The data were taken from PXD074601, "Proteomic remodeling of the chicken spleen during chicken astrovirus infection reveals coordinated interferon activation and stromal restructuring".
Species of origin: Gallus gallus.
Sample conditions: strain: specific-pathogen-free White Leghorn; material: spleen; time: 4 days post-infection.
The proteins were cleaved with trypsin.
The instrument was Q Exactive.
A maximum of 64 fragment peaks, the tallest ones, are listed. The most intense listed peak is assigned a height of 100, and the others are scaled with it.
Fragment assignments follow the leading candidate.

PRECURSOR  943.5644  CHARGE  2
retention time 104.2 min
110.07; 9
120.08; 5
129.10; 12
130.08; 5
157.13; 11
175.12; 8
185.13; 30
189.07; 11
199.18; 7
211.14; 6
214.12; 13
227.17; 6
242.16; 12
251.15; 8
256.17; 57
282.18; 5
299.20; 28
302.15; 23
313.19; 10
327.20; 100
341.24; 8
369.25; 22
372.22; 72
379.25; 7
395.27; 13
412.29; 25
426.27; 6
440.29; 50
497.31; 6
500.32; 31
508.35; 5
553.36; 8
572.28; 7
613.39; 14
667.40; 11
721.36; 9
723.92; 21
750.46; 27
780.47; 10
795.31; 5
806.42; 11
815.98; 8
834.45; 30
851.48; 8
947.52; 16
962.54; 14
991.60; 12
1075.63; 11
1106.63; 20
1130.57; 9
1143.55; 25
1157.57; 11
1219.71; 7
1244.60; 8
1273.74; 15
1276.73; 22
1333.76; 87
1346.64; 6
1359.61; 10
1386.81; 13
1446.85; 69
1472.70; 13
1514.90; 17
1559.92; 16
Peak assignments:
372.22: y(4)
500.32: y(5) +K
750.46: y(7) +HI
991.60: y(9) +QI
1106.63: y(10) +D
1219.71: y(11) +I
1276.73: y(12) +G
1333.76: y(13) +G
1446.85: y(14) +L
723.92: y(14)²⁺
1559.92: y(15) +I
780.47: y(15)²⁺
815.98: y(16)²⁺ +A
185.13: b(2) +LA
256.17: b(3) +A
327.20: b(4) +A
440.29: b(5) +I
1273.74: b(13)
1386.81: b(14) +I
1514.90: b(15) +K
129.10: y(1)-H2O
157.13: a(2)
412.29: a(5)
214.12: int(AAA)
227.17: int(IL)
251.15: int(IH)
369.25: int(AAIL)
379.25: int(HIK)
110.07: imm H
Plausible peptides: {"LAAAILGGIDQIHIKPGAK": 0.99}
Molecular formula: C86H148N24O23
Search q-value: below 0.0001
Residues the ladder does not order: L1-A2, Q11-I12, P16-K19